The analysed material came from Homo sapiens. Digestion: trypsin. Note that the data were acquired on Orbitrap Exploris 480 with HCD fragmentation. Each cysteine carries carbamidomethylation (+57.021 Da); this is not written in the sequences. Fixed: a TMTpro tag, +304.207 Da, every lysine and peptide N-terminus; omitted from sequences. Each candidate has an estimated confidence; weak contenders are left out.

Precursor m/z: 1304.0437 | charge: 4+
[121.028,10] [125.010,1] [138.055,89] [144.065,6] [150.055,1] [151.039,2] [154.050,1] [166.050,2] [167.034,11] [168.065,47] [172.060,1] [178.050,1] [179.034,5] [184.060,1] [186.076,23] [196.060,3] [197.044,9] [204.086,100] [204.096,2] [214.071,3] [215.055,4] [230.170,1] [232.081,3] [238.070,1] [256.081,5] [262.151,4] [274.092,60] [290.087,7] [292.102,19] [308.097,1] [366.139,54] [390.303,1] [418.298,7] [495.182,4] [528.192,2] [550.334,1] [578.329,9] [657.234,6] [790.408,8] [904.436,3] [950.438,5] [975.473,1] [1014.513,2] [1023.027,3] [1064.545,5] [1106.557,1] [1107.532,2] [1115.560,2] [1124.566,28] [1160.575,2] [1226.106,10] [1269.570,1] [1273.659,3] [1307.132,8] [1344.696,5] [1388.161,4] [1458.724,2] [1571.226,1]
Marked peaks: {"262.151": "y2+ +SR", "418.298": "b1+ +L", "578.329": "b2+ +C", "790.408": "b4+ +PD", "950.438": "b5+ +C", "1160.575": "b7+ +PL", "1273.659": "b8+ +L", "1344.696": "b9+ +A", "390.303": "a1+", "550.334": "a2+", "138.055": "oxonium HexNAc fragment", "144.065": "oxonium HexNAc fragment", "168.065": "oxonium HexNAc-2H2O", "186.076": "oxonium HexNAc-H2O", "204.086": "oxonium HexNAc", "274.092": "oxonium NeuAc-H2O", "290.087": "oxonium NeuGc-H2O", "292.102": "oxonium NeuAc", "308.097": "oxonium NeuGc", "366.139": "oxonium HexHexNAc", "528.192": "oxonium Hex2HexNAc", "657.234": "oxonium HexHexNAcNeuAc", "1023.027": "Y0++", "1124.566": "Y1++", "1226.106": "Y2++", "1307.132": "Y3++", "1388.161": "Y4++"}
Sequences that fit:
#1 LCPDCPLLAPLN(+3168.09)DSR [0.90]
Formula: C201[13C]7H339N31[15N]2O115S2
Calculated mass: 5212.1310 Da
Explained intensity: 85%
Organism: Bos taurus
Precursor neutral mass: 5212.146 Da
Residues the ladder does not order: P3-D4, P6-L7, P10-D13, S14-R15